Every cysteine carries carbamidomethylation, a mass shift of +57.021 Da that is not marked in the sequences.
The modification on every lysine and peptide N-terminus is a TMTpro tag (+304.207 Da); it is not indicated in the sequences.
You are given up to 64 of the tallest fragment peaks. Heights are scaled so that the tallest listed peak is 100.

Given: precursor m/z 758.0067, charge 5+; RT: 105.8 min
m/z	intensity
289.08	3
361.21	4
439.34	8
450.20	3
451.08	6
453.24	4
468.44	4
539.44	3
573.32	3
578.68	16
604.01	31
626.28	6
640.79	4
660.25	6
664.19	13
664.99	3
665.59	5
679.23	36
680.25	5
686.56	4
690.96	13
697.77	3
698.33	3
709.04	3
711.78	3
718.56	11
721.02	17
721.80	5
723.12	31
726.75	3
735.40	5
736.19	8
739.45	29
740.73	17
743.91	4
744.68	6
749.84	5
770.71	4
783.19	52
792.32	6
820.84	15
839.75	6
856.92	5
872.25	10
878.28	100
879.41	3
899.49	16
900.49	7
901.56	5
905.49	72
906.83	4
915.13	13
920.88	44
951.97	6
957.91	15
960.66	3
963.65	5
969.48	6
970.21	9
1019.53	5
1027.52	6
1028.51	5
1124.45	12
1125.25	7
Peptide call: YASICQQN[+0.9840]GIVPIVEPEILPDGDHDLKR - 0.80 / YASICQQ[+0.9840]NGIVPIVEPEILPDGDHDLKR - 0.05 / YASICQ[+0.9840]QNGIVPIVEPEILPDGDHDLKR - 0.05
The peaks do not settle the modification site.
Measured neutral mass: 3784.997 Da
Interpreted peaks under the best match: 468.44 [b1], 539.44 [b2], 626.28 [b3], 679.23 [y9^2], 721.02 [b10^2], 739.45 [b4], 783.19 [y18^3], 820.84 [y19^3], 878.28 [y21^3], 899.49 [b5], 900.49 [b5+i], 905.49 [y13^2], 920.88 [y22^3], 969.48 [y14^2], 1027.52 [b6], 1028.51 [b6+i], 1124.45 [y17^2]

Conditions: Origin (species): Mus musculus. Half retinas extracted in methanol:acetonitrile:water, protein pellets resolubilized, reduced, alkylated, trypsin digested, C18 cleaned, TMTpro 16-plex labelled with pooled carrier; nanoLC 180 min on Orbitrap Eclipse with FAIMS, SPS MS3 real-time search, positive mode. Sample conditions: material: retina; mixed conditions: nine mouse strains at 4, 12 and 18 months, both sexes, plus pooled carrier channel. Enzymatic digestion was performed using trypsin. Peptides were fragmented with CID and the spectra were recorded on Orbitrap Eclipse. Expect fragment mass errors of up to 0.5 m/z.